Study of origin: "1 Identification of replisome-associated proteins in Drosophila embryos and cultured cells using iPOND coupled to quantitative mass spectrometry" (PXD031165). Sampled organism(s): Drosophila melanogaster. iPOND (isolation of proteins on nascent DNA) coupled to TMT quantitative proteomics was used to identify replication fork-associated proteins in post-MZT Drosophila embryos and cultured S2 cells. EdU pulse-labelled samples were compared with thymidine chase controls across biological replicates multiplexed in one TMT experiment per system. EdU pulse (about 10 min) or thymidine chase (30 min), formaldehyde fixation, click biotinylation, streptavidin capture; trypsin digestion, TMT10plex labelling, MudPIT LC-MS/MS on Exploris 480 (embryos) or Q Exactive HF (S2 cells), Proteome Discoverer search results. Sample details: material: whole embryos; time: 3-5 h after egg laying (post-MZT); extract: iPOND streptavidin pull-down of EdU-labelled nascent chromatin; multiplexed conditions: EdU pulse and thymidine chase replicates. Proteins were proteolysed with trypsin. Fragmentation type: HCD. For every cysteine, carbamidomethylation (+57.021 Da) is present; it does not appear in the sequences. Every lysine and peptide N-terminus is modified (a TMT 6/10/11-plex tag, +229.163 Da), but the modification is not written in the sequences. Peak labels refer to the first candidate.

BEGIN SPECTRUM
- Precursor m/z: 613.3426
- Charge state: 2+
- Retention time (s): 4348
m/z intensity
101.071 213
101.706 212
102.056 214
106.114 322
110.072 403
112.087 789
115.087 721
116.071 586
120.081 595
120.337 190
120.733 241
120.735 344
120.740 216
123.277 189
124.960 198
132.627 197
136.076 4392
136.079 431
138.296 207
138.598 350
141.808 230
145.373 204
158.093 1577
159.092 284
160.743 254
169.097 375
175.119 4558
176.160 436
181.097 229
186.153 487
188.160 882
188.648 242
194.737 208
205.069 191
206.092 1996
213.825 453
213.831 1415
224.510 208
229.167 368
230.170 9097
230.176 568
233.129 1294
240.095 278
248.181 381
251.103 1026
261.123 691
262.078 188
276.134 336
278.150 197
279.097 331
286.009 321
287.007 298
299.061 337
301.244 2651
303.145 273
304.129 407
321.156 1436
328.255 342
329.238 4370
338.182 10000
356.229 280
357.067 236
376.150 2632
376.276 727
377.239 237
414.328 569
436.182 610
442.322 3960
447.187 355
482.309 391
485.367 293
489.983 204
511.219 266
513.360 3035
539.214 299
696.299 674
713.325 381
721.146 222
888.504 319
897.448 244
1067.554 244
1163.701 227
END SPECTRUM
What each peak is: 112.087 is imm R-NH3 | 136.076 is imm Y | 158.093 is y1-NH3 | 169.097 is int AP | 175.119 is y1 | 230.170 is tag ion | 233.129 is int PY-CO | 251.103 is int YD-CO | 261.123 is int PY | 279.097 is int YD | 301.244 is a1 | 321.156 is y2-NH3 | 329.238 is b1 | 338.182 is y2 | 376.150 is int PYD | 414.328 is a2 | 436.182 is y3-NH3 | 442.322 is b2 | 447.187 is int APYD | 485.367 is a3 | 513.360 is b3 | 539.214 is int PYDY | 696.299 is y5-NH3 | 713.325 is y5 | 888.504 is b6 | 897.448 is y7
Suggested sequence: VLAPYDYR
Match probability: 99%
Chemical formula: C55[13C]4H89N12[15N]O15 | Calculated mass: 1224.6706 Da | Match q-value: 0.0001 | Measured neutral mass: 1224.671 Da | Residues whose order the peaks leave open: P4-D6